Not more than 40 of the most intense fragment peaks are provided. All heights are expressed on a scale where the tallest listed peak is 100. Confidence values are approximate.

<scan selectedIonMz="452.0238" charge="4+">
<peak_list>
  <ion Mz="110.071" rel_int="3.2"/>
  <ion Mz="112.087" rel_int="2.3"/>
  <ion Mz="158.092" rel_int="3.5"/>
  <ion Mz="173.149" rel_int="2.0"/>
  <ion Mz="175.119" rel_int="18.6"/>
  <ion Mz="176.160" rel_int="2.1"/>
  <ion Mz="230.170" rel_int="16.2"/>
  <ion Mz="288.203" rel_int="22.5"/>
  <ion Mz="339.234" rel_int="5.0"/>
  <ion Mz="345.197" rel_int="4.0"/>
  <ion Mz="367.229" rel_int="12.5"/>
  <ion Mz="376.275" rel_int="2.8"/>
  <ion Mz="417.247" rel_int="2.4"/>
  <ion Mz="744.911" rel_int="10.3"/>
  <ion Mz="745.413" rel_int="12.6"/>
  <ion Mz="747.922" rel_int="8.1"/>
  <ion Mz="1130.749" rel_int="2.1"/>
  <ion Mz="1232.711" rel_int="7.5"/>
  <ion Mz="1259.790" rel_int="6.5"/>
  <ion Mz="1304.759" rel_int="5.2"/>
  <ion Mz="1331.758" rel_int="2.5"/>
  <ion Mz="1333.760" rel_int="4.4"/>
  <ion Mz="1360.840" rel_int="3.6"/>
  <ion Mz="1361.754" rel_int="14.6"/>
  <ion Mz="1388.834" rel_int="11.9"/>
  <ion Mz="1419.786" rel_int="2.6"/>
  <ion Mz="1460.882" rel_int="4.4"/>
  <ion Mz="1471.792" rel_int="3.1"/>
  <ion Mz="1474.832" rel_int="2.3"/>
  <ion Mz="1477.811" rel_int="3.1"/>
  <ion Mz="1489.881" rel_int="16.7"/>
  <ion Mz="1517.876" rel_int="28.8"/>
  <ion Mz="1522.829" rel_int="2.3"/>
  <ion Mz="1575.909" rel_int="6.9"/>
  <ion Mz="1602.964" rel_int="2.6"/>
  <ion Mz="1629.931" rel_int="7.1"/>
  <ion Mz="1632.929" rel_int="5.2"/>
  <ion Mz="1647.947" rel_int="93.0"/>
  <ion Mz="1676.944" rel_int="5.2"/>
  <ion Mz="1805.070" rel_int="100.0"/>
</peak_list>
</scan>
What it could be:
* [TMT6plex]-DK[TMT6plex]AK[TMT6plex]EEELR (0.99)
Mods: a TMT 6/10/11-plex tag on the N-terminus, a TMT 6/10/11-plex tag on K2 and a TMT 6/10/11-plex tag on K4
Formula: C70[13C]12H140N17[15N]3O24
Calculated mass: 1804.0663 Da
Precursor error: -0.1 ppm
Matched intensity: 52%
Stretches of unproven order: K2-K4
Explained peaks:
175.119: y1
288.203: y2
417.247: y3
1460.882: y8
345.197: b1
1130.749: b4
1259.790: b5
1388.834: b6
1517.876: b7
158.092: y1-17
1360.840: a6
1489.881: a7
1805.070: prec
112.087: imm. R-17
230.170: intact tag

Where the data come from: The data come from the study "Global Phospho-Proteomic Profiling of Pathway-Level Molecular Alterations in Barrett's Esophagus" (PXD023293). The sample originates from Homo sapiens. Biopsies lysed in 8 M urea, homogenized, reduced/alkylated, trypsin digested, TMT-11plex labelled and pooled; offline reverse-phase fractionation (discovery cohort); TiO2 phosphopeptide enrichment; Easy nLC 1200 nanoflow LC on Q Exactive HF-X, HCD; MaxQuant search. The sample: material: esophageal biopsy; multiplexed: Barrett's esophagus, paired adjacent normal and non-Barrett's control biopsies. The proteins had been digested by trypsin. The mass spectrometer was Q Exactive HF-X. Note that fragments of known charge are reported as if singly charged.